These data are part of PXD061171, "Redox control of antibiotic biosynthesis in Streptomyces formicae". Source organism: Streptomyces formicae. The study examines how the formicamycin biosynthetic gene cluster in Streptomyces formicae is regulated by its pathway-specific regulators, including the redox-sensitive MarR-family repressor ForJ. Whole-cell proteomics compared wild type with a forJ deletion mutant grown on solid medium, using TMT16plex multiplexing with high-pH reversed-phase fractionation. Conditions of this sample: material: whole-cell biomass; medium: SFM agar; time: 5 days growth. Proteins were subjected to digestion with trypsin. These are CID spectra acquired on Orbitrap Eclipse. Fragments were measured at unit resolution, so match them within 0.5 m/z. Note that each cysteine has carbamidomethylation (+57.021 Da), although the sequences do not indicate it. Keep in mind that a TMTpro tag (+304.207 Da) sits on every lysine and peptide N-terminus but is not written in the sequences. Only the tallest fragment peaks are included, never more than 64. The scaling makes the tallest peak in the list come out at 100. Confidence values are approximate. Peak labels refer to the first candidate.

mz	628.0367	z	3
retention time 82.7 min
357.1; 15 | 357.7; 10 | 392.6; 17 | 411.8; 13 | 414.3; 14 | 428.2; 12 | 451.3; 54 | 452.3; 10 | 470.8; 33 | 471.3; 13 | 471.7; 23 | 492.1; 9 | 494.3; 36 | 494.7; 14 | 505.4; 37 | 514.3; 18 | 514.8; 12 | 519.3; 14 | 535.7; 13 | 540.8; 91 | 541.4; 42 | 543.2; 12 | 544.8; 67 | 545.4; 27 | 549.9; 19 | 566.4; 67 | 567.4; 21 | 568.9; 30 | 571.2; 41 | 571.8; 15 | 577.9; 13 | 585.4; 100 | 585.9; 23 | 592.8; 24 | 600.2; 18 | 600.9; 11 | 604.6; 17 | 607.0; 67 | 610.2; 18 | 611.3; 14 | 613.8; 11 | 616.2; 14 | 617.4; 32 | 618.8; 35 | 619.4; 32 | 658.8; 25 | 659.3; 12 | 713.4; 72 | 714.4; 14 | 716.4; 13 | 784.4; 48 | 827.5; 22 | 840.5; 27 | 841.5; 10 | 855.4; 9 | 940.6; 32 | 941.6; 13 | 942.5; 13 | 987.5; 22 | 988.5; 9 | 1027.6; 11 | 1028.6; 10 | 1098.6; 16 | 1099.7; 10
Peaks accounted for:
428.2 y5++
451.3 y1
452.3 y1 isotope
470.8 b6++
505.4 b7-H2O++
514.3 b7++
540.8 b8-H2O++
549.9 b8++
566.4 y2
567.4 y2 isotope
617.4 b3
658.8 b10++
713.4 y3
716.4 b11++
784.4 y4
827.5 b5
855.4 y5
940.6 b6
941.6 b6 isotope
942.5 y6
1027.6 b7
1098.6 b8
1099.7 b8 isotope
Proposed sequence: VNVPLLSAAM(ox)DK (confident)
Precursor mass error: -0.4 ppm | Intensity explained: 42% | Backbone bonds with an ion: 8 of 11 | Order not shown by the fragments: V1-V3, P4-L5